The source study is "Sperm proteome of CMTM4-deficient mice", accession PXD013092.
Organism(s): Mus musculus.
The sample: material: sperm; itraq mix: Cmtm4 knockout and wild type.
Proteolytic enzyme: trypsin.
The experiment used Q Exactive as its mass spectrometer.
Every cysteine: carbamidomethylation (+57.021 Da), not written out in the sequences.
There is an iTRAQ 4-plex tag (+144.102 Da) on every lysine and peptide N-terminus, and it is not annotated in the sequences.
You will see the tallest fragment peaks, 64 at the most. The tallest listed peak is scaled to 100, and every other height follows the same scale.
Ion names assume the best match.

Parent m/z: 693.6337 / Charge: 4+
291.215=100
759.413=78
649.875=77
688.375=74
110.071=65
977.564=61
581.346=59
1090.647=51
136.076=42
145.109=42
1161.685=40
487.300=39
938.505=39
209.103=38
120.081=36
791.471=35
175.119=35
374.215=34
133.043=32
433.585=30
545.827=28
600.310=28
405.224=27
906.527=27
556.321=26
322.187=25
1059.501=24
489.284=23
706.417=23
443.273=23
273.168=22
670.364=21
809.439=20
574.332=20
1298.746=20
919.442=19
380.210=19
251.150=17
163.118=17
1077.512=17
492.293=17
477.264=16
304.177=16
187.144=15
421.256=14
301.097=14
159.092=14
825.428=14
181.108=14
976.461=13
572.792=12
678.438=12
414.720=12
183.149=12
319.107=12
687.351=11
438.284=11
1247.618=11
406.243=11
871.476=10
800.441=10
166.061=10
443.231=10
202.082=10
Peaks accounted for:
| m/z | ion |
|---|---|
| 110.071 | immonium H |
| 133.043 | immonium C(cam) |
| 145.109 | intact tag |
| 181.108 | internal-HA-CO |
| 202.082 | internal-SN |
| 209.103 | internal-HA |
| 251.150 | internal-IH |
| 273.168 | b1+ |
| 291.215 | y1+ |
| 301.097 | internal-CGT-H2O |
| 319.107 | internal-CGT |
| 322.187 | internal-IHA |
| 374.215 | b2+ |
| 406.243 | y2+ |
| 421.256 | internal-GLIH |
| 433.585 | y9+++ |
| 487.300 | b3+ |
| 489.284 | y6++ |
| 545.827 | y7++ |
| 556.321 | b4-H2O+ |
| 574.332 | b4+ |
| 581.346 | y8++ |
| 649.875 | y9++ |
| 670.364 | b5-H2O+ |
| 678.438 | y3+ |
| 688.375 | b5+ |
| 706.417 | y10++ |
| 759.413 | b6+ |
| 791.471 | y12++ |
| 906.527 | y5+ |
| 919.442 | b7+ |
| 976.461 | b8+ |
| 977.564 | y6+ |
| 1059.501 | b9-H2O+ |
| 1077.512 | b9+ |
| 1090.647 | y7+ |
| 1161.685 | y8+ |
| 1247.618 | b11+ |
| 1298.746 | y9+ |
Candidates:
#1 QTISNACGTIGLIHAIANNKDK - confident
Modifications: only the fixed ones; Calculated mass: 2770.5125 Da; Precursor error: -2.5 ppm; Explained intensity: 73%; Bond coverage: 20 of 21; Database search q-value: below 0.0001; Source protein: Ubiquitin carboxyl-terminal hydrolase isozyme L3 (Uchl3, Q9JKB1); Location: 89-110; Residues the ladder does not order: none